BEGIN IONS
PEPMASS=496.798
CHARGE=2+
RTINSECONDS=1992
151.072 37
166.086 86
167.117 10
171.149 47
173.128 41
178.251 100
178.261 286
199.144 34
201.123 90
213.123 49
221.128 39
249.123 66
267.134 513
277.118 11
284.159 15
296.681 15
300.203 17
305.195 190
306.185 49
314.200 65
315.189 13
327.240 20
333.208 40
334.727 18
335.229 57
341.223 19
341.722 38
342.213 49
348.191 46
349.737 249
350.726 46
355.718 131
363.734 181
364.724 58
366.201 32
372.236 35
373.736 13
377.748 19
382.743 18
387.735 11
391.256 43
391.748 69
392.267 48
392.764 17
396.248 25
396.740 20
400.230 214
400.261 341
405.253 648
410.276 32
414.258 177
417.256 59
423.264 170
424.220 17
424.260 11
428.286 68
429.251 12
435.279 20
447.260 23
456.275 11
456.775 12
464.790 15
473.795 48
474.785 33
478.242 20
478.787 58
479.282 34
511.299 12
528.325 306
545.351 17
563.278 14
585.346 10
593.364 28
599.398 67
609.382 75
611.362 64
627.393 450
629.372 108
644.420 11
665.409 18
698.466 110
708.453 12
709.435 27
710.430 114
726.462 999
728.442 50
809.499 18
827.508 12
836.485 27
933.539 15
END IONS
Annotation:
m/z 166.086: y1
m/z 267.134: y2
m/z 366.201: y3
m/z 593.364: y5
m/z 836.485: y8
m/z 400.230: b4
m/z 528.325: b5
m/z 627.393: b6
m/z 314.200: b6^2
m/z 726.462: b7
m/z 363.734: b7^2
m/z 827.508: b8
m/z 414.258: b8^2
m/z 249.123: y2-H2O
m/z 348.191: y3-H2O
m/z 447.260: y4-H2O
m/z 511.299: b5-NH3
m/z 609.382: b6-H2O
m/z 305.195: b6-H2O^2
m/z 708.453: b7-H2O
m/z 709.435: b7-NH3
m/z 809.499: b8-H2O
m/z 405.253: b8-H2O^2
m/z 372.236: a4
m/z 599.398: a6
m/z 698.466: a7
m/z 171.149: int(VV-CO)
m/z 173.128: int(VT-CO)
m/z 199.144: int(VV)
m/z 201.123: int(VT)
m/z 327.240: int(VKV)
m/z 428.286: int(KVVT)
Assignment: RSGVKVVTF (very high, 99%)
PTMs: none; Matched intensity: 62%; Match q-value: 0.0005; Protein match: Complement C1q subcomponent subunit C (C1QC, P02747); Protein's organism: Homo sapiens; Measured neutral mass: 991.581 Da

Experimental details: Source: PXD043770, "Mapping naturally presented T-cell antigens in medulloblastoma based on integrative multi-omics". The biological source of the sample is Homo sapiens. Sample details: material: brain tumor tissue; clinical group: medulloblastoma; extract: HLA class I immunoprecipitation (W6/32). The analysis was done without digesting the sample with a protease. The instrument was Orbitrap Fusion Lumos, and the fragmentation method was CID.